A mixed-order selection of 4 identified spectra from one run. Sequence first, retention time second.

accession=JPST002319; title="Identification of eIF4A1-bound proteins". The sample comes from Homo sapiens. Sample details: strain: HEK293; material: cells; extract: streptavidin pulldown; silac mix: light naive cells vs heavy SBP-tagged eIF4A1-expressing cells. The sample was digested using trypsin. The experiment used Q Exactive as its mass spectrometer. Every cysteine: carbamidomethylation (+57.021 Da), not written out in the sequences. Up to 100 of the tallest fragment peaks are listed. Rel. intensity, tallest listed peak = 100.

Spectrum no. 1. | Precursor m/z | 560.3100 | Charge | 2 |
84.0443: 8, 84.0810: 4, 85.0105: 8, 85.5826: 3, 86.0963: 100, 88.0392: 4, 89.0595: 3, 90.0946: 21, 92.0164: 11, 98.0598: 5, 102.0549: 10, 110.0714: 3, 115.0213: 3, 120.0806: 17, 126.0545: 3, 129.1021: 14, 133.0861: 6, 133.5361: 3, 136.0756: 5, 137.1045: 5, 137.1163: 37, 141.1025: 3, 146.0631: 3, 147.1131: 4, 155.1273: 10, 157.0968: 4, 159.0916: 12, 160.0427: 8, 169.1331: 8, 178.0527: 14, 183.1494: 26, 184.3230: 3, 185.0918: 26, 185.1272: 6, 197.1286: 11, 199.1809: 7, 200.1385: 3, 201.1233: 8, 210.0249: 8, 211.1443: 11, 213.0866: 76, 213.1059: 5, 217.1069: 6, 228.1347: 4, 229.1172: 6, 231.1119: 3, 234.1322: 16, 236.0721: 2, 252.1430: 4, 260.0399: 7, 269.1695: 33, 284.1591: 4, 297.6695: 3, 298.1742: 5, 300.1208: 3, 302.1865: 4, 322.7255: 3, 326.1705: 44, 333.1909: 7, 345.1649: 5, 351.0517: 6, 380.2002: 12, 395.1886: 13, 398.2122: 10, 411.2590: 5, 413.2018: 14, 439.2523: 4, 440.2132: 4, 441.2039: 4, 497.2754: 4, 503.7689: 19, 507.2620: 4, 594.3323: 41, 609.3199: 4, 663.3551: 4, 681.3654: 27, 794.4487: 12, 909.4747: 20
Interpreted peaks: 155.1273 [y1]; 269.1695 [y2]; 398.2122 [y3]; 497.2754 [y4]; 594.3323 [y5]; 297.6695 [y5²⁺]; 681.3654 [y6]; 794.4487 [y7]; 909.4747 [y8]; 503.7689 [y9²⁺]; 211.1443 [b2]; 326.1705 [b3]; 439.2523 [b4]; 137.1163 [y1-H2O]; 252.1430 [y2-NH3]; 380.2002 [y3-H2O]; 663.3551 [y6-H2O]; 183.1494 [a2]; 298.1742 [a3]; 411.2590 [a4]; 157.0968 [internal-SP-CO]; 169.1331 [internal-PV-CO]; 185.0918 [internal-SP]; 197.1286 [internal-PV]; 201.1233 [internal-LS]; 213.0866 [internal-PD]; 229.1172 [internal-DL]; 284.1591 [internal-SPV]; 413.2018 [internal-PDLS]; 440.2132 [internal-PVEN]; 609.3199 [internal-PDLSPV]; 84.0443 [immonium E-H2O]; 86.0963 [immonium L/I]; 88.0392 [immonium D]; 102.0549 [immonium E]
Top hit: LPDLSPVENK[+8.0142] [0.99]
Retention time: 53.4 min

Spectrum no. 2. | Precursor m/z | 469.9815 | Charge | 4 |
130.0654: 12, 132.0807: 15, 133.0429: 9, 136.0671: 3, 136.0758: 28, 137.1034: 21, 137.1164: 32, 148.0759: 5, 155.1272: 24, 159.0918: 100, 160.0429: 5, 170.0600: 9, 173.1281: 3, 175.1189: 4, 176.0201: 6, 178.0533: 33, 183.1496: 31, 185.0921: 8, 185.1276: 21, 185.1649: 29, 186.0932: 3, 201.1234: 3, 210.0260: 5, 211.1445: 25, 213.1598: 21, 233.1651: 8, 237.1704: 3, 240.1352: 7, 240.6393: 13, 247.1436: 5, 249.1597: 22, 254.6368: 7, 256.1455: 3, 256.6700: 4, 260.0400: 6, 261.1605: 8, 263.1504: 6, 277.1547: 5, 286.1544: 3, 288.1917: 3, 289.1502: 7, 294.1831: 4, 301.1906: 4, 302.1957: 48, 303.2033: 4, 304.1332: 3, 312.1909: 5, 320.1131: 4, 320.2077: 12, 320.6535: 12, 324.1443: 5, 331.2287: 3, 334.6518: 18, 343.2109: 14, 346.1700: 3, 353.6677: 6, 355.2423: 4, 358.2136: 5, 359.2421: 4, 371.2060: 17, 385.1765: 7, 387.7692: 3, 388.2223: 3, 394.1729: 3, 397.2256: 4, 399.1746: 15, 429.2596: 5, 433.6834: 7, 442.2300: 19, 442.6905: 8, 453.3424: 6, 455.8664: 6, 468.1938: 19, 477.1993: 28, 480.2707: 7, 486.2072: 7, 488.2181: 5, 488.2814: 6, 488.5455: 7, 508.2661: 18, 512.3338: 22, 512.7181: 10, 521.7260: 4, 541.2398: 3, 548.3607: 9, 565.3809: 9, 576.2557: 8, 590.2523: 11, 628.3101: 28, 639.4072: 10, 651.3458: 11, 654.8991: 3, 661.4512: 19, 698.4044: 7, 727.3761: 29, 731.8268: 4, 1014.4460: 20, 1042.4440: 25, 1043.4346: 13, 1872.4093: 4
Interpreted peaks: 155.1272 [y1]; 302.1957 [y2]; 512.3338 [y4]; 256.6700 [y4²⁺]; 698.4044 [y5]; 371.2060 [b3]; 508.2661 [b4]; 254.6368 [b4²⁺]; 334.6518 [b5²⁺]; 399.1746 [b6²⁺]; 442.6905 [b7²⁺]; 486.2072 [b8²⁺]; 1042.4440 [b9]; 521.7260 [b9²⁺]; 590.2523 [b10²⁺]; 455.8664 [b11³⁺]; 731.8268 [b12²⁺]; 488.2181 [b12³⁺]; 137.1164 [y1-H2O]; 433.6834 [b7-H2O²⁺]; 477.1993 [b8-H2O²⁺]; 512.7181 [b9-H2O²⁺]; 343.2109 [a3]; 480.2707 [a4]; 1014.4460 [a9]; 358.2136 [internal-PIF]; 397.2256 [internal-WPI]; 133.0429 [immonium C(cam)]; 159.0918 [immonium W]
Top hit: R[+10.0083]GFHCESSAHWPIFK[+8.0142] [0.99]
Retention time: 55.1 min

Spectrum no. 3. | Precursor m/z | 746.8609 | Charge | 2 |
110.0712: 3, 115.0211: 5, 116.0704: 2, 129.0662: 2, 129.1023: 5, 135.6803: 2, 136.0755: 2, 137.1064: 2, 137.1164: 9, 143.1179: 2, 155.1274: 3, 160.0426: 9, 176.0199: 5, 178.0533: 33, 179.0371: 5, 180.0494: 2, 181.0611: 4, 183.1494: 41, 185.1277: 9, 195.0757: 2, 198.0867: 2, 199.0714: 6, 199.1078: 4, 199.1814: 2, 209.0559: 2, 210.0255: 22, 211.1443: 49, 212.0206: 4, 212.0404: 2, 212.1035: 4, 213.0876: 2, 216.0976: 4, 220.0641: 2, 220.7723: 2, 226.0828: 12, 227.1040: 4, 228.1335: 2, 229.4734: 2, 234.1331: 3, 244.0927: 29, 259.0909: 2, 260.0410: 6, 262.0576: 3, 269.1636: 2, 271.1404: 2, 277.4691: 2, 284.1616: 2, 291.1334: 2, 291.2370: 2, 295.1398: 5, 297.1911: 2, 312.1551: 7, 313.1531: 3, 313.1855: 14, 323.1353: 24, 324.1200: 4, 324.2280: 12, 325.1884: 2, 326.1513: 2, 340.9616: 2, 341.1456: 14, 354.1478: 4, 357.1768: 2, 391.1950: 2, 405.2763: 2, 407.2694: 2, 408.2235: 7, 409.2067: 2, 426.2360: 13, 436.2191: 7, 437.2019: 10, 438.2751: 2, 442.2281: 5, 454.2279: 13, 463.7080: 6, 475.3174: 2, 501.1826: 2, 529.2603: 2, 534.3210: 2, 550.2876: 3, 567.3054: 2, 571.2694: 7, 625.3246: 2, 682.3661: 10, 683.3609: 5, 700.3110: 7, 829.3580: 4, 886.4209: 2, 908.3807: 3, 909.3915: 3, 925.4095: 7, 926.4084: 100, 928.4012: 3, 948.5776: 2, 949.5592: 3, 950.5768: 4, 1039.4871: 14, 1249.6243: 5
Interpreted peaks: 185.1277 [y1]; 313.1855 [y2]; 442.2281 [y3]; 571.2694 [y4]; 700.3110 [y5]; 829.3580 [y6]; 926.4084 [y7]; 463.7080 [y7²⁺]; 1039.4871 [y8]; 1249.6243 [y10]; 625.3246 [y10²⁺]; 244.0927 [b2]; 341.1456 [b3]; 454.2279 [b4]; 567.3054 [b5]; 909.3915 [y7-NH3]; 226.0828 [b2-H2O]; 323.1353 [b3-H2O]; 324.1200 [b3-NH3]; 436.2191 [b4-H2O]; 437.2019 [b4-NH3]; 550.2876 [b5-NH3]; 216.0976 [a2]; 313.1531 [a3]; 426.2360 [a4]; 183.1494 [internal-PL-CO]; 199.1078 [internal-PE-CO]; 211.1443 [internal-PL]; 212.1035 [internal-NP]; 227.1040 [internal-PE]; 259.0909 [internal-EE]; 324.2280 [internal-PLL]; 325.1884 [internal-NPL]
Top hit: ENPLLPEEEEQR[+10.0083] [0.99]
Retention time: 51.7 min

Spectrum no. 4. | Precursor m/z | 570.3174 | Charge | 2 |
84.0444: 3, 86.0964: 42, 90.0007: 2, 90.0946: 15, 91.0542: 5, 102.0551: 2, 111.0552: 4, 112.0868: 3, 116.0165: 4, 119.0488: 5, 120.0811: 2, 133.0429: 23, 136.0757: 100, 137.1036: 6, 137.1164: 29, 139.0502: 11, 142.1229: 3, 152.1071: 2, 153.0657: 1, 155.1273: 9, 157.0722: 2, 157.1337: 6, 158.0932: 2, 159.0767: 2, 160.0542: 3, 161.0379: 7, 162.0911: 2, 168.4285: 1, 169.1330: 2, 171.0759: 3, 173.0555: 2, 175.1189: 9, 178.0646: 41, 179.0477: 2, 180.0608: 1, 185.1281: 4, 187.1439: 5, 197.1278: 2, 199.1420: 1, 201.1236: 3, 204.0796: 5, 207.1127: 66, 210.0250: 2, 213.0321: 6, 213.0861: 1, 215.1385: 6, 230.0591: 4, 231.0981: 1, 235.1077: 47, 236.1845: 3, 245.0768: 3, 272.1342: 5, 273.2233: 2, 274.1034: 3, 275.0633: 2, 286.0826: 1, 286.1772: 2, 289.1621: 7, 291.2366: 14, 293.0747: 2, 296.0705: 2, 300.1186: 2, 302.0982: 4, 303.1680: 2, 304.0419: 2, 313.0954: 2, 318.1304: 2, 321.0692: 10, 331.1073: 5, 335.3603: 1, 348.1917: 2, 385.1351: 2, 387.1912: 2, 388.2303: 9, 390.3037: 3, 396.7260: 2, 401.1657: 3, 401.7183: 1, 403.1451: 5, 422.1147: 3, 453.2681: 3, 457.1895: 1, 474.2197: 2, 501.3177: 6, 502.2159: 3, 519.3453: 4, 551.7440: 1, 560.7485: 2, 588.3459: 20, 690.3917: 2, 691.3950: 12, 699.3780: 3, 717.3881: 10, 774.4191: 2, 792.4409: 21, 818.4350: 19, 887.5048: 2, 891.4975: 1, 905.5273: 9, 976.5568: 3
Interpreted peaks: 155.1273 [y1]; 291.2366 [y2]; 390.3037 [y3]; 519.3453 [y4]; 691.3950 [y6]; 792.4409 [y7]; 396.7260 [y7²⁺]; 905.5273 [y8]; 453.2681 [y8²⁺]; 976.5568 [y9]; 235.1077 [b2]; 348.1917 [b3]; 137.1164 [y1-H2O]; 273.2233 [y2-H2O]; 207.1127 [a2]; 157.1337 [internal-AL-CO]; 159.0767 [internal-TG]; 173.0555 [internal-GD]; 185.1281 [internal-AL]; 187.1439 [internal-LT-CO]; 197.1278 [internal-LT-H2O]; 215.1385 [internal-LT]; 236.1845 [internal-VK[+8.0142]]; 245.0768 [internal-DE]; 274.1034 [internal-TGD]; 286.1772 [internal-ALT]; 302.0982 [internal-GDE]; 401.1657 [internal-GDEV]; 403.1451 [internal-TGDE]; 84.0444 [immonium E-H2O]; 86.0964 [immonium L/I]; 102.0551 [immonium E]; 136.0757 [immonium Y]
Top hit: YALTGDEVK[+8.0142]K[+8.0142] [0.99]
Retention time: 36.2 min